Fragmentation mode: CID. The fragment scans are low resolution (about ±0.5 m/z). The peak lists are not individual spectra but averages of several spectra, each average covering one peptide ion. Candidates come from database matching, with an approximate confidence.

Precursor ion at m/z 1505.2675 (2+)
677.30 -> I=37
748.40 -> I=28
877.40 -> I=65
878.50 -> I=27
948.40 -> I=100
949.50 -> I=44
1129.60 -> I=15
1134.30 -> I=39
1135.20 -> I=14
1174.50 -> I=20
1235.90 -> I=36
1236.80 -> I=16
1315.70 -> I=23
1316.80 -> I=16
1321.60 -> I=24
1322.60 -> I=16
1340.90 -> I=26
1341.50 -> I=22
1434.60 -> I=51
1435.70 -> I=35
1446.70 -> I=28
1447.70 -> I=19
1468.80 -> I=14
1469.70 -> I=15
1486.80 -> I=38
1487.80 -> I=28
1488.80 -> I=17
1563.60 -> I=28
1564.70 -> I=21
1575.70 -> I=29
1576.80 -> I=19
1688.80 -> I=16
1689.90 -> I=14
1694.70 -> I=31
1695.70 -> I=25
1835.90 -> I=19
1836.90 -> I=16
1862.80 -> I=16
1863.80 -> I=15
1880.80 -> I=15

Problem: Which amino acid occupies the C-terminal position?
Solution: Residue: lysine (K).

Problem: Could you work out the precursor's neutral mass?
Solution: The neutral mass is 3008.520 Da, from (m/z − 1.00728) × 2.

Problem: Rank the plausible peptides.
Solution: Q[Gln->pyro-Glu]FAPIHAEAPEFIEMSVEQEILVTGIK 99%

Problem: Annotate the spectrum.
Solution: 948.40 b9, 877.40 b8, 1434.60 b13, 949.50 b9 isotope, 1134.30 b20(2+), 677.30 b6, 1235.90 y22(2+), 1435.70 b13 isotope, 1694.70 b15, 1575.70 y14, 748.40 b7, 1563.60 b14, 1446.70 y13, 878.50 b8 isotope, 1340.90 y24(2+), 1695.70 b15 isotope, 1321.60 b12, 1315.70 y12, 1564.70 b14 isotope, 1174.50 b11, 1576.80 y14 isotope, 1835.90 y16, 1447.70 y13 isotope, 1862.80 b17-H2O, 1688.80 y15, 1316.80 y12 isotope, 1836.90 y16 isotope, 1322.60 b12 isotope, 1129.60 y10, 1880.80 b17, 1689.90 y15 isotope

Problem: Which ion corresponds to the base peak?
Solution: The ion observed at m/z 948.40 is b9. It represents the first 9 residues (QFAPIHAEA), charge 1+.

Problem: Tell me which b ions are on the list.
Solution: b6, b7, b8, b9, b11, b12, b13, b14, b15, b17 and b20.